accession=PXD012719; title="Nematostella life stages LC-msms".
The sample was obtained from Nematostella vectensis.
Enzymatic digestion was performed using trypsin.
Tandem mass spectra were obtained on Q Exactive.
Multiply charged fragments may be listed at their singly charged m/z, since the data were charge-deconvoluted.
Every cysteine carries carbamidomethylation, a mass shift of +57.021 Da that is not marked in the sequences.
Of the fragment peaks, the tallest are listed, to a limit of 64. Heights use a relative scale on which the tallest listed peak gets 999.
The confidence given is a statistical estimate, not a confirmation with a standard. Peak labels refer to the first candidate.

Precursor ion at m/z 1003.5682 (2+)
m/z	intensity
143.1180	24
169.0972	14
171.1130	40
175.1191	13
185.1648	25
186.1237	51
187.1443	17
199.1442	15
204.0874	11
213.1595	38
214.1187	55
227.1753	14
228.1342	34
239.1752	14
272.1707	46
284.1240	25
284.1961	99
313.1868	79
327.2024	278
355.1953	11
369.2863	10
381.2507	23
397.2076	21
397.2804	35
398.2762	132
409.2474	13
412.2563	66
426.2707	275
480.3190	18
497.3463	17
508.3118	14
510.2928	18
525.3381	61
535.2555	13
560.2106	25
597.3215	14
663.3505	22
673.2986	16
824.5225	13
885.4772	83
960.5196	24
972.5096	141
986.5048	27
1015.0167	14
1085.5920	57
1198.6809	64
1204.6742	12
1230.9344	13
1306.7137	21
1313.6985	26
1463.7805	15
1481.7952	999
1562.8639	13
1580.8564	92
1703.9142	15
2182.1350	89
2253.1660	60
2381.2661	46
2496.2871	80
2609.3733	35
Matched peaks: y14 at 1481.7952 | b3 at 327.2024 | b4 at 426.2707 | y9 at 972.5096 | a4 at 398.2762 | y15 at 1580.8564 | y8 at 885.4772 | int(NVV) at 313.1868 | y11 at 1198.6809 | b5 at 525.3381 | y10 at 1085.5920 | int(NV) at 214.1187 | int(NV-CO) at 186.1237 | y2 at 272.1707 | b2 at 213.1595 | int(IN) at 228.1342 | y12 at 1313.6985 | a2 at 185.1648 | int(PAD) at 284.1240 | int(PADL) at 397.2076 | int(PADLI) at 510.2928 | a5 at 497.3463 | int(VV) at 199.1442 | y14-H2O at 1463.7805 | int(LI) at 227.1753 | int(PADLIS) at 597.3215 | int(PA) at 169.0972 | b5-NH3 at 508.3118 | y15-H2O at 1562.8639 | b4-NH3 at 409.2474 | y1 at 175.1191
Best candidate: VINVVPADLISPTSQSIPR, 99%
Formula: C89H152N24O28
Calculated mass: 2005.1208 Da
Mass error: +0.5 ppm
Backbone bonds with an ion: 11 of 18
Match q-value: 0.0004
Protein: Uncharacterized protein (NEMVEDRAFT_v1g204606, A7RZU7)
Protein positions: 291-309
Organism: Nematostella vectensis
Precursor neutral mass: 2005.122 Da
Order not shown by the fragments: V1-I2, P6-A7, P12-I17